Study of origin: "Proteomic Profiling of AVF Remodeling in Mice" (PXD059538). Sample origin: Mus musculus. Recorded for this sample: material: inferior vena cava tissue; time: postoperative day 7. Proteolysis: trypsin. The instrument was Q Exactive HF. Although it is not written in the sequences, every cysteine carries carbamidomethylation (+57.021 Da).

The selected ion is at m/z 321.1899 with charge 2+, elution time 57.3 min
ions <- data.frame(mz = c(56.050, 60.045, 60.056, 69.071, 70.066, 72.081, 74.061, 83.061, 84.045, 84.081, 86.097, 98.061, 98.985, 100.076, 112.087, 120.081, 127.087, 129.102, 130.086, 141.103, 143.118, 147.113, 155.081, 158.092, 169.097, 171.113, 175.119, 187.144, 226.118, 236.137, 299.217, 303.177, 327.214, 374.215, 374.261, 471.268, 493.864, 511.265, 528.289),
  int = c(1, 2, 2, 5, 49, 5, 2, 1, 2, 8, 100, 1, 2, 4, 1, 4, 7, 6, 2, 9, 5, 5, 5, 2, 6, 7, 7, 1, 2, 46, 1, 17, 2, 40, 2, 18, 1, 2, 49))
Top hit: VAPAAGR
Confidence: high
Close rivals: none found
PTMs: none | Mass error: -0.6 ppm | Cleavages seen: 4 of 6 | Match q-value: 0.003 | Taxon: Mus musculus | Residues the ladder does not order: V1-A2, A5-G6
Explained peaks: y_1 = 175.119; y_3 = 303.177; y_4 = 374.215; y_5 = 471.268; y_5^2+ = 236.137; b_2 = 171.113; y_1-NH3 = 158.092; a_2 = 143.118; int AP-CO = 141.103; int AP = 169.097; imm(P) = 70.066; imm(V) = 72.081; imm(R-NH3) = 112.087